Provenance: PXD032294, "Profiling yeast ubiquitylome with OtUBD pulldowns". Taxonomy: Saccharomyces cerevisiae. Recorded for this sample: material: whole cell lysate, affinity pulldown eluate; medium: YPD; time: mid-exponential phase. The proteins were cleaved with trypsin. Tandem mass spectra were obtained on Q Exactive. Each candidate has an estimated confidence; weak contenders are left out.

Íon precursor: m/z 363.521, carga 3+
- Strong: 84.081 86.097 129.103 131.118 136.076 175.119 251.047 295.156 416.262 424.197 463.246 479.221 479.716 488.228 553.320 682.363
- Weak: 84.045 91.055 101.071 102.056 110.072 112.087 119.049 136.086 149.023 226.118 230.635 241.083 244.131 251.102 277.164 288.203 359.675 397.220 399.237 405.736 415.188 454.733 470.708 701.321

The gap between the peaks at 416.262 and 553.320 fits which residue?
The peaks are 137.058 apart, matching histidine (H) with residue mass 137.059.

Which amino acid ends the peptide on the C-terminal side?
Arginine (R).

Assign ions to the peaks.
84.045 -> imm(E-H2O), 84.081 -> imm(K-NH3), 86.097 -> imm(L/I), 101.071 -> imm(Q), 102.056 -> imm(E), 110.072 -> imm(H), 112.087 -> imm(R-NH3), 136.076 -> imm(Y), 175.119 -> y1, 244.131 -> int DK, 251.102 -> a2, 277.164 -> y4(2+), 288.203 -> y2, 397.220 -> y6-NH3(2+), 399.237 -> y3-NH3, 405.736 -> y6(2+), 416.262 -> y3, 454.733 -> y7-NH3(2+), 463.246 -> y7(2+), 553.320 -> y4, 682.363 -> y5

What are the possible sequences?
YDKEHQIR
Certainty: 0.99

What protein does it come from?
Phosphomannomutase (SEC53, P07283), residues 154 to 161.

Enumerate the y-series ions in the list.
y1, y2, y3, y4, y5, y6 and y7.

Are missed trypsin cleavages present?
1 missed: after K3.

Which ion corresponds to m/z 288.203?
The identity of the m/z 288.203 peak is y2: the last 2 residues (IR), charge 1+.